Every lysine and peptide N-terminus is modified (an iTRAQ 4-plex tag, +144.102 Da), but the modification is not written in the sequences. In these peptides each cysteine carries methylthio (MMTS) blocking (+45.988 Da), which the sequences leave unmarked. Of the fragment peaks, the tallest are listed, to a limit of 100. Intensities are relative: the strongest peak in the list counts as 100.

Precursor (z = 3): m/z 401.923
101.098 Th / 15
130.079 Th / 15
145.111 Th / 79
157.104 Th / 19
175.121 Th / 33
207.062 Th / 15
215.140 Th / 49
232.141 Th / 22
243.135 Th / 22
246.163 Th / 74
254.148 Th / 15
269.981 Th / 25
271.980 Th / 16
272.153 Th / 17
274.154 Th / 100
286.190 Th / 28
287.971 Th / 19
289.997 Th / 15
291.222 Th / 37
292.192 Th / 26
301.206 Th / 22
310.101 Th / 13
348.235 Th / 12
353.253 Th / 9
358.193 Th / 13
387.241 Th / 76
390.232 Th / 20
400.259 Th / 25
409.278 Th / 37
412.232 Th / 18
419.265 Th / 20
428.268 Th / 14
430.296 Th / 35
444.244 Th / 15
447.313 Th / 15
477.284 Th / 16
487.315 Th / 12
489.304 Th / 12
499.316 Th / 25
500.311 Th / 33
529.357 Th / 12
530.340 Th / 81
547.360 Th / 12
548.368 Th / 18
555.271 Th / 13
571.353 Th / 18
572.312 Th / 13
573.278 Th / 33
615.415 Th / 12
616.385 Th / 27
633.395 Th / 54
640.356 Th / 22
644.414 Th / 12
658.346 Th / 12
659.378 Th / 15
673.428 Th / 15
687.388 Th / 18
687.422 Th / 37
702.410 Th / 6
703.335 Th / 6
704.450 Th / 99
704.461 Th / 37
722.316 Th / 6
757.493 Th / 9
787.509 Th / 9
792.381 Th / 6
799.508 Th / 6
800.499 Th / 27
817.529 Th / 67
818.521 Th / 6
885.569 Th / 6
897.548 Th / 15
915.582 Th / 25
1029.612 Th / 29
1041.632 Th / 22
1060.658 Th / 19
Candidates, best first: {"EIIASVKR": "firm"}
PTMs: only the fixed ones | Formula: C48[13C]6H98N14[15N]2O14 | Intensity explained: 39% | Bond coverage: 6 of 7 | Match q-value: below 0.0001 | Taxon: Acidithiobacillus ferrooxidans | Order not shown by the fragments: S5-V6
Peaks accounted for:
ion	m/z
y1	175.121
y2	447.313
y5	704.450
y6	817.529
y6++	409.278
b1	274.154
b2	387.241
b3	500.311
b4	571.353
y2-NH3	430.296
y3-NH3	529.357
y4-H2O	615.415
y4-NH3	616.385
y5-NH3	687.422
y6-H2O	799.508
y6-NH3	800.499
y6-H2O++	400.259
internal-ASVK	530.340

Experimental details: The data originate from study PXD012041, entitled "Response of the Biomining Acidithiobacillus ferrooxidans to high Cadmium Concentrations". The analysed material came from Acidithiobacillus ferrooxidans ATCC 53993. Enzyme: trypsin. The peptides were measured on TripleTOF 5600.